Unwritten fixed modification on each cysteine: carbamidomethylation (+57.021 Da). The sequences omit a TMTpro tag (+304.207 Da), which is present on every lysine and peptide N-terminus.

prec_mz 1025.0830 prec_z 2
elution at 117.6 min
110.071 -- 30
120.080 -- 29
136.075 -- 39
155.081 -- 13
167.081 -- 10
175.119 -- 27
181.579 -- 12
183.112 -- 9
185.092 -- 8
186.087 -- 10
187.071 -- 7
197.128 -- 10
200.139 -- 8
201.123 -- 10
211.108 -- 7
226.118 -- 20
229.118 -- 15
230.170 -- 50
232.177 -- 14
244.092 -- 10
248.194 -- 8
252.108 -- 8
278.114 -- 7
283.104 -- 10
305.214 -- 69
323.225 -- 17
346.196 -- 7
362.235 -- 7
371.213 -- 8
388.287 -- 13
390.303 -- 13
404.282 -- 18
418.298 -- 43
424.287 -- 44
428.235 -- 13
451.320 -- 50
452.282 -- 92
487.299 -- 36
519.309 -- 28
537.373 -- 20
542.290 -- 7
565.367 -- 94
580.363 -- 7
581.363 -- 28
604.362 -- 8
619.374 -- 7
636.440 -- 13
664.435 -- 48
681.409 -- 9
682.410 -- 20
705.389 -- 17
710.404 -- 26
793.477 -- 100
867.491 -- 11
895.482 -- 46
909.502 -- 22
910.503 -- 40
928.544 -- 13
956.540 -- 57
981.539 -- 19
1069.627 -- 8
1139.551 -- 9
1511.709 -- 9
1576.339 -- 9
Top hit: FLVEYIAPMTEK
Probability: 99%
Chemical formula: C84[13C]14H155N15[15N]4O25S | Calculated mass: 2048.1513 Da | Share of listed intensity explained: 50% | Bond coverage: 10 of 11 | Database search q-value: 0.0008 | Neutral mass: 2048.151 Da
Annotation: 451.320 -> y1, 580.363 -> y2, 681.409 -> y3, 909.502 -> y5, 452.282 -> b1, 565.367 -> b2, 664.435 -> b3, 793.477 -> b4, 956.540 -> b5, 1069.627 -> b6, 424.287 -> a1, 537.373 -> a2, 636.440 -> a3, 928.544 -> a5, 201.123 -> internal VE-28, 211.108 -> internal VE-18, 229.118 -> internal VE, 120.080 -> imm(F), 136.075 -> imm(Y), 305.214 -> cleaved tag

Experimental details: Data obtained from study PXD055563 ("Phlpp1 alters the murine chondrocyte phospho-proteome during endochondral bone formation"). Sample source (organism): Mus musculus. Proteins were proteolysed with trypsin. What were the spectra measured on? Orbitrap Fusion Lumos.